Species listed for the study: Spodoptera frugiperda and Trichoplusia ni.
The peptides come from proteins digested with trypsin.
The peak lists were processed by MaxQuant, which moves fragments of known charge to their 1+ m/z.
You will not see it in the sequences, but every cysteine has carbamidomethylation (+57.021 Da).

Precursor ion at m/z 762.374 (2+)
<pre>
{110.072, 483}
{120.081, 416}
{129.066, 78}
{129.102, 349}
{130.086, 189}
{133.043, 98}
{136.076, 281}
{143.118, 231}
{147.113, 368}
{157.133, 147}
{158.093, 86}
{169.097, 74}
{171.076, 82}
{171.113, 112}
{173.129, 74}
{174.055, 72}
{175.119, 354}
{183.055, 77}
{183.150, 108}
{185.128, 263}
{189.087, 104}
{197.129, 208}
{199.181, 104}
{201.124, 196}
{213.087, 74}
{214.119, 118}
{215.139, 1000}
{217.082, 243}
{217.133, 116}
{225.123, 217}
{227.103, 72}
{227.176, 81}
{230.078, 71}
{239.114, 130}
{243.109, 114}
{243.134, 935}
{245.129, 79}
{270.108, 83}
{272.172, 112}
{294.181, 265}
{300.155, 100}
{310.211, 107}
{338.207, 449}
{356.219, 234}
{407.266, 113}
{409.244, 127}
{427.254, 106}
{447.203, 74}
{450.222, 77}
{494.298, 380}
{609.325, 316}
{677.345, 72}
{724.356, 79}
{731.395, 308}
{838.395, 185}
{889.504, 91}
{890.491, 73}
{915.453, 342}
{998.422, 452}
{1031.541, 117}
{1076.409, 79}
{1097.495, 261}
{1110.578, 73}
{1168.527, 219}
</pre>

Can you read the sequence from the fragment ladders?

The neutral mass of the precursor (m/z 762.374, 2+) is 1522.733 Da.

y series read C-terminus first; origin at water plus a proton (19.018):
y1 147.113: +128.095 = K
y2 294.181: +147.068 = F
y3 407.266: +113.085 = L/I
y4 494.298: +87.032 = S
y5 609.325: +115.027 = a mass that would fit D
y6 724.356: +115.031 = D
y7 838.395: +114.039 = N
y8 998.422: +160.027 = C(+57.02)
y9 1097.495: +99.073 = V
y10 1168.527: +71.032 = A
The gap from the last y ion to the whole peptide (MH+) is 355.21, which corresponds to an open gap

With a proton (1.007) as the starting point, the b ladder from the N-terminus reads:
b2 243.134: +242.127 = a gap that could be E + L/I, or K + N
b3 356.219: +113.085 = L/I
b4 427.254: +71.035 = A

Partial sequence: [gap 242.127]LAVCND[gap 115.027]SLFK. L = Leu or Ile.

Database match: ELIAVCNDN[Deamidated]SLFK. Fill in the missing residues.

EL accounts for the 242.127 gap (calc. 242.127).
N[Deamidated] accounts for the 115.027 gap (calc. 115.027).
The peptide's calculated mass is 1522.734 Da.

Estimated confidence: almost certain
Fragment assignments: y1 at 147.113 | y2 at 294.181 | y3 at 407.266 | y4 at 494.298 | y5 at 609.325 | y6 at 724.356 | y7 at 838.395 | y8 at 998.422 | y9 at 1097.495 | y10 at 1168.527 | b2 at 243.134 | b3 at 356.219 | b4 at 427.254 | y1-H2O at 129.102 | y1-NH3 at 130.086 | b2-H2O at 225.123 | b3-H2O at 338.207 | b4-H2O at 409.244 | a2 at 215.139 | AV-CO internal at 143.118 | IA-CO internal at 157.133 | AV internal at 171.113 | SL-CO internal at 173.129 | IA internal at 185.128 | LI-CO internal at 199.181 | SL internal at 201.124 | LI internal at 227.176 | ND internal at 230.078 | immonium F at 120.081 | immonium C(cam) at 133.043